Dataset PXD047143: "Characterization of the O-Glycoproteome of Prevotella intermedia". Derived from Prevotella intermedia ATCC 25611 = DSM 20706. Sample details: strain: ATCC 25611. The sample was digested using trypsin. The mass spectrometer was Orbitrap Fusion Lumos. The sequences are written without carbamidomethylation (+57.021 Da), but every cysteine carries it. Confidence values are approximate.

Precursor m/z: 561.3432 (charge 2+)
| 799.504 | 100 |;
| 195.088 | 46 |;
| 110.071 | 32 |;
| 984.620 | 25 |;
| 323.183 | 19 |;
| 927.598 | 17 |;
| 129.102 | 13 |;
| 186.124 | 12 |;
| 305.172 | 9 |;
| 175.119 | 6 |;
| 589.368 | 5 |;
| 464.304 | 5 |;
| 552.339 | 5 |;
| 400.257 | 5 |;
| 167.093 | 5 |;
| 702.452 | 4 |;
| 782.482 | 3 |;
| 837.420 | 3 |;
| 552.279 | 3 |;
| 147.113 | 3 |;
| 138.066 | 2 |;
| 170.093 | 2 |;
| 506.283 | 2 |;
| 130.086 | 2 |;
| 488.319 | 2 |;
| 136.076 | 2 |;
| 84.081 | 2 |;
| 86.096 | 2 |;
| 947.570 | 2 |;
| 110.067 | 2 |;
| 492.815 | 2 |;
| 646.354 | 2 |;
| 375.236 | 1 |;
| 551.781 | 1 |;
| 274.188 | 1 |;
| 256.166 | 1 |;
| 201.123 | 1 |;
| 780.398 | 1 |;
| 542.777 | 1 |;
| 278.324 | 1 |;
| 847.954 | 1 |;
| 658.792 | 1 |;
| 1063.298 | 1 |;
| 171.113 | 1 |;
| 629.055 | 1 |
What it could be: {"HGKPITLTVR": "50%", "HGKPLTLTVR": "50%"}
Fragment annotation for the first candidate: imm. K-NH3 84.081 | imm. L/I 86.096 | imm. H 110.071 | a2 167.093 | y1 175.119 | internal GK 186.124 | b2 195.088 | internal TV 201.123 | y2 274.188 | b3-H2O 305.172 | b3 323.183 | y3 375.236 | y7++ 400.257 | y8++ 464.304 | y4 488.319 | y9++ 492.815 | p-H2O++ 552.339 | y5 589.368 | y6 702.452 | y7-NH3 782.482 | y7 799.504 | y8 927.598 | b9 947.570 | y9 984.620